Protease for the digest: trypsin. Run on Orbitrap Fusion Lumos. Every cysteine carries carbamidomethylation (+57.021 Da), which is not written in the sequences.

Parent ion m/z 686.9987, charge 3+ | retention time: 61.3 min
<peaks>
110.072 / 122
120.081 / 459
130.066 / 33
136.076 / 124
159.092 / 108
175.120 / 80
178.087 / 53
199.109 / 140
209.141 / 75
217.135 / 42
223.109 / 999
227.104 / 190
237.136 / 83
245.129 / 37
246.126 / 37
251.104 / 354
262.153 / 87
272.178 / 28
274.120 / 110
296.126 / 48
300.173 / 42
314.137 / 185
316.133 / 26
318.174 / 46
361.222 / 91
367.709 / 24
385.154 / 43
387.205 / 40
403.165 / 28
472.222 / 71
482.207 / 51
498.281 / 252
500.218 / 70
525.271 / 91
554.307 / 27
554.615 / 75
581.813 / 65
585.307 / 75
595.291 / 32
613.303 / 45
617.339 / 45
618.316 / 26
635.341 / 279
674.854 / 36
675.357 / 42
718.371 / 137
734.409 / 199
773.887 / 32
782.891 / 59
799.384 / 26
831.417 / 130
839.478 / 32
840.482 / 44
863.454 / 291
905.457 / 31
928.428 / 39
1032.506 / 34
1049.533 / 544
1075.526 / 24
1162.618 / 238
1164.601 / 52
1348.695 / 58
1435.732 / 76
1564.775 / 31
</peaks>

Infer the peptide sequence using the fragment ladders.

The precursor appears at m/z 686.9987 with charge 3+; its neutral mass is 2057.974 Da.

The y ions, taken from the C-terminus, build up from water plus a proton (19.018):
y1 175.120: +156.102 = R
y2 262.153: +87.033 = S
y3 361.222: +99.069 = V
y4 498.281: +137.059 = H
y5 635.341: +137.060 = H
y6 734.409: +99.068 = V
y7 863.454: +129.045 = E
y8 1049.533: +186.079 = W
y9 1162.618: +113.085 = L/I
y10 1348.695: +186.077 = W
y11 1435.732: +87.037 = S
y12 1564.775: +129.043 = E
What is left from the last y ion to MH+: 494.21 = a gap, left open

Combined: (494.21 Da)ESWLWEVHHVSR. These steps give only the mass of each gap. I and L are not distinguished.

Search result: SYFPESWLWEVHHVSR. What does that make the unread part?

494.21 = SYFP (calculated 494.217)
Total: 2057.975 Da calculated, 2057.974 Da from the precursor.

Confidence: almost certain
What each peak is:
| m/z | ion |
|---|---|
| 110.072 | Imm-H |
| 120.081 | Imm-F |
| 136.076 | Imm-Y |
| 159.092 | Imm-W |
| 175.120 | y1 |
| 199.109 | int PE-CO |
| 209.141 | int VH-CO |
| 223.109 | a2 |
| 227.104 | int PE |
| 237.136 | int VH |
| 245.129 | y2-NH3 |
| 246.126 | int SW-CO |
| 251.104 | b2 |
| 262.153 | y2 |
| 272.178 | int WL-CO |
| 274.120 | int SW |
| 296.126 | int PES-H2O |
| 300.173 | int WL |
| 314.137 | int PES |
| 316.133 | int WE |
| 318.174 | y5++ |
| 361.222 | y3 |
| 367.709 | y6++ |
| 385.154 | int ESW-H2O |
| 387.205 | int SWL |
| 403.165 | int ESW |
| 498.281 | y4 |
| 500.218 | int PESW |
| 525.271 | y8++ |
| 554.615 | y13+++ |
| 581.813 | y9++ |
| 613.303 | int PESWL |
| 618.316 | y5-NH3 |
| 635.341 | y5 |
| 674.854 | y10++ |
| 675.357 | y10++ isotope |
| 718.371 | y11++ |
| 734.409 | y6 |
| 773.887 | y12-H2O++ |
| 782.891 | y12++ |
| 799.384 | int PESWLW |
| 831.417 | y13++ |
| 863.454 | y7 |
| 1032.506 | y8-NH3 |
| 1049.533 | y8 |
| 1162.618 | y9 |
| 1348.695 | y10 |
| 1435.732 | y11 |
| 1564.775 | y12 |